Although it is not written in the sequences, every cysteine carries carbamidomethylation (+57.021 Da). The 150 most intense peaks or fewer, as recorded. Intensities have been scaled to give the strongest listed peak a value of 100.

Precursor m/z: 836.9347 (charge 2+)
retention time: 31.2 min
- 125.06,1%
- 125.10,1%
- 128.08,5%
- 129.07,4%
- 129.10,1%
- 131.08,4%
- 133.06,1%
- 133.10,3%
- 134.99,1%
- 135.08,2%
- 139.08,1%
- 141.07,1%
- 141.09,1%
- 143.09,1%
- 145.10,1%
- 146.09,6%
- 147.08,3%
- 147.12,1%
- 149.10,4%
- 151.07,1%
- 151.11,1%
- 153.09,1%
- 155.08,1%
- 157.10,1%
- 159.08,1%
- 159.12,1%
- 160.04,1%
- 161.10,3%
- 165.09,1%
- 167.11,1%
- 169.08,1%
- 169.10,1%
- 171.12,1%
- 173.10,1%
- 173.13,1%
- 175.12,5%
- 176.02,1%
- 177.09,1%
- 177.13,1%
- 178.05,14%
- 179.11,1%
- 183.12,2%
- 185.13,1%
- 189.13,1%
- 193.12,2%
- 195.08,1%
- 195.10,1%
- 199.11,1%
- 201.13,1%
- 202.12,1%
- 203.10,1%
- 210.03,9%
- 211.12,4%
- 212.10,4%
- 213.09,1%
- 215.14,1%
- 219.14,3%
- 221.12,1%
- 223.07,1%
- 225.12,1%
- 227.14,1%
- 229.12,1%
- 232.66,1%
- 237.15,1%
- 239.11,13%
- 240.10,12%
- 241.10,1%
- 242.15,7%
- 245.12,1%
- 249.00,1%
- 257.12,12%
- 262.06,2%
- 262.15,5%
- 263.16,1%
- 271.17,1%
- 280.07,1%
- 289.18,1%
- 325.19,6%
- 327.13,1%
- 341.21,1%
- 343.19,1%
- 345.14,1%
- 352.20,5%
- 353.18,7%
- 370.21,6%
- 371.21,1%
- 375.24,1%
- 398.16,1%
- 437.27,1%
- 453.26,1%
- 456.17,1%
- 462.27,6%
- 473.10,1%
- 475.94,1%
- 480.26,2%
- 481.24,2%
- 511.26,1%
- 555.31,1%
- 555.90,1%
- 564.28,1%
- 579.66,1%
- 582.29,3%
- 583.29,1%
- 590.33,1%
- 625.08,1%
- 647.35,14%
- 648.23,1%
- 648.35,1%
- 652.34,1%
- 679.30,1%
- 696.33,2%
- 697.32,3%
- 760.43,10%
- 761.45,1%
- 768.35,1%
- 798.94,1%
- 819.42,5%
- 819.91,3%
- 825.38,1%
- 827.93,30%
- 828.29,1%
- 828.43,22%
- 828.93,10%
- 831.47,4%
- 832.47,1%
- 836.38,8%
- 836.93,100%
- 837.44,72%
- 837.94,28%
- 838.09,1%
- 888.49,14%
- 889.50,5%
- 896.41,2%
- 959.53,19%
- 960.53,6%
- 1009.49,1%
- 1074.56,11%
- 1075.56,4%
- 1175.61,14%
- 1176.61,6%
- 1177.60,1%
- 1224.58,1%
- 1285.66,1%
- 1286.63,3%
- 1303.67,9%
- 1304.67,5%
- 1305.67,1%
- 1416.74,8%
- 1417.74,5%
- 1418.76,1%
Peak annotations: 129.07 = int. AG, 175.12 = y1, 185.13 = int. AL, 201.13 = int. SL, 239.11 = b2-H2O, 240.10 = b2-NH3, 241.10 = b2-NH3 13C, 242.15 = int. QI, 245.12 = y2-NH3, 257.12 = b2, 262.15 = y2, 352.20 = b3-H2O, 353.18 = b3-NH3, 370.21 = b3, 375.24 = y3, 462.27 = y4, 480.26 = b4-H2O, 481.24 = b4-NH3, 582.29 = b5-NH3, 583.29 = b5-NH3 13C, 590.33 = y5, 647.35 = y6, 648.35 = y6 13C, 652.34 = y13²⁺, 696.33 = b6-H2O, 697.32 = b6-NH3, 760.43 = y7, 768.35 = b7-NH3, 825.38 = b8-NH3, 827.93 = prec-H2O²⁺, 828.43 = prec-H2O²⁺ 13C, 828.93 = prec-H2O²⁺ 13C2, 831.47 = y8, 832.47 = y8 13C, 836.93 = prec²⁺, 837.44 = prec²⁺ 13C, 837.94 = prec²⁺ 13C2, 888.49 = y9, 889.50 = y9 13C, 896.41 = b9-NH3, 959.53 = y10, 960.53 = y10 13C, 1009.49 = b10-NH3, 1074.56 = y11, 1075.56 = y11 13C, 1175.61 = y12, 1176.61 = y12 13C, 1177.60 = y12 13C2, 1285.66 = y13-H2O, 1286.63 = y13-NH3, 1303.67 = y13, 1304.67 = y13 13C, 1305.67 = y13 13C2, 1416.74 = y14, 1417.74 = y14 13C, 1418.76 = y14 13C2
First choice: QQIQTDAGALGQSLSR (prob. 99%)
Monoisotopic mass: 1671.8540 Da
Precursor mass error: +0.5 ppm
Cleavages seen: 14 of 15
Order not fixed by the main ion series: none

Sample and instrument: Sample source (organism): Dictyostelium discoideum. Recorded for this sample: strain: AX3; genotype: wild type; treatment: immunoprecipitation with anti-O-Ser-fucose antibody; extract: anti-FOS immunoprecipitate. Cleaved with trypsin. Spectra were recorded on Q Exactive Plus using HCD fragmentation.